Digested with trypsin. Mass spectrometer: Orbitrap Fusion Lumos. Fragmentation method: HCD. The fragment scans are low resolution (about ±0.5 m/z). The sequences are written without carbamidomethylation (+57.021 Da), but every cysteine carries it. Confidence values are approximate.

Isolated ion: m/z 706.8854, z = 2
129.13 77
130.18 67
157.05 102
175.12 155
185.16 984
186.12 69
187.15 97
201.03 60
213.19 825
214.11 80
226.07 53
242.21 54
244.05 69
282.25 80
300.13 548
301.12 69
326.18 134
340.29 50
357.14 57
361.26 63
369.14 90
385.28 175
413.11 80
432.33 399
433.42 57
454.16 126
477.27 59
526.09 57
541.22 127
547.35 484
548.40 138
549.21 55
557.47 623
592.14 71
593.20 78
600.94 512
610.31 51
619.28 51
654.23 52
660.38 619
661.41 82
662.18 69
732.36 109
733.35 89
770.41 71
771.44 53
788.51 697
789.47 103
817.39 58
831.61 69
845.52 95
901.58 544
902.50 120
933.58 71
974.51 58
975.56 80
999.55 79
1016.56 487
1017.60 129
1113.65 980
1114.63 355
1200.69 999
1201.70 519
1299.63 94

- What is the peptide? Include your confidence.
  1) LVSPDLQLDASVR [fairly high]

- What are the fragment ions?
  175.12: y1 | 185.16: a2 | 213.19: b2 | 282.25: b3-H2O | 300.13: b3 | 361.26: y3 | 432.33: y4 | 433.42: y4 M+1 | 547.35: y5 | 548.40: y5 M+1 | 557.47: y10^2 | 600.94: y11^2 | 660.38: y6 | 661.41: y6 M+1 | 770.41: y7-H2O | 788.51: y7 | 789.47: y7 M+1 | 901.58: y8 | 902.50: y8 M+1 | 999.55: y9-NH3 | 1016.56: y9 | 1017.60: y9 M+1 | 1113.65: y10 | 1114.63: y10 M+1 | 1200.69: y11 | 1201.70: y11 M+1 | 1299.63: y12

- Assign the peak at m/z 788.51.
  The peak at m/z 788.51 belongs to y7, i.e. the last 7 residues (QLDASVR), charge 1+.